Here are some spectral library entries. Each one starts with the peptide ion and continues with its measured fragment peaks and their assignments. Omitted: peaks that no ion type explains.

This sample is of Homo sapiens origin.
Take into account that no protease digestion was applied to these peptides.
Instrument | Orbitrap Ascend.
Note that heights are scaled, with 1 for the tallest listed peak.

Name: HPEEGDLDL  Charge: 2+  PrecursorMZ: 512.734
MZ 132.10, height 0.292, id y1
MZ 229.12, height 0.176, id y2-H2O
MZ 235.12, height 0.457, id b2
MZ 247.13, height 0.330, id y2
MZ 346.15, height 0.204, id b3-H2O
MZ 528.19, height 0.152, id int(PEEGD)
MZ 647.24, height 0.535, id b6-H2O
MZ 665.25, height 0.852, id b6
MZ 750.34, height 0.189, id a7
MZ 760.33, height 0.201, id b7-H2O
MZ 778.34, height 0.593, id b7
MZ 875.35, height 1.000, id b8-H2O
MZ 893.36, height 0.964, id b8
Assignment confidence: 99%